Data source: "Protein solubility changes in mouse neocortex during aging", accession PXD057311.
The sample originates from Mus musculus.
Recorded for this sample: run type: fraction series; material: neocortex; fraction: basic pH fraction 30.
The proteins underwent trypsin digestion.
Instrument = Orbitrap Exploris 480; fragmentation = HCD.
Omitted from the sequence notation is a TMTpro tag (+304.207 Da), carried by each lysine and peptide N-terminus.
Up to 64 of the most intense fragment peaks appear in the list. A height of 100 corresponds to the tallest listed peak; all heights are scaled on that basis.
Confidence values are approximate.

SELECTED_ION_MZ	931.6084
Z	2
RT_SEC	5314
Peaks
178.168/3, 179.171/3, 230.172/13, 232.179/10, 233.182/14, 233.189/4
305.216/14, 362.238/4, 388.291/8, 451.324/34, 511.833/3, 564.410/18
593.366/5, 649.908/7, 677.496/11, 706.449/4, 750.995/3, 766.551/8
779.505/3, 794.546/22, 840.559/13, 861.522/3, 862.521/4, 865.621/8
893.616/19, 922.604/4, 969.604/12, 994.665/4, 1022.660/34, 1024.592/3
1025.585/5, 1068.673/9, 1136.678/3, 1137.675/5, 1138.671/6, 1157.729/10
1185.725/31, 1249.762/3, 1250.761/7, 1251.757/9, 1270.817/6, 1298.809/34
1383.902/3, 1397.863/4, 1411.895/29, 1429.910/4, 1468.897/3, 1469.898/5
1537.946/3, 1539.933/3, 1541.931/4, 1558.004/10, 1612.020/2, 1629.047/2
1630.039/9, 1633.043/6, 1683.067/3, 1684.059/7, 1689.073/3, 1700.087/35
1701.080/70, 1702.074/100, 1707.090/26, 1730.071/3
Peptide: GKVEYLLK
Probability: 99%
PTMs: only the fixed ones; Calculated mass: 1861.1859 Da; Mass error: +8.8 ppm; Bond coverage: 7 of 7; Protein's organism: Mus musculus
Fragment assignments: 451.324 is y1; 564.410 is y2; 677.496 is y3; 840.559 is y4; 969.604 is y5; 1068.673 is y6; 750.995 is y7 2+; 362.238 is b1; 794.546 is b2; 893.616 is b3; 1022.660 is b4; 511.833 is b4 2+; 1185.725 is b5; 593.366 is b5 2+; 1298.809 is b6; 649.908 is b6 2+; 1411.895 is b7; 706.449 is b7 2+; 766.551 is a2; 865.621 is a3; 994.665 is a4; 1157.729 is a5; 1270.817 is a6; 1383.902 is a7; 922.604 is precursor-H2O 2+; 305.216 is intact tag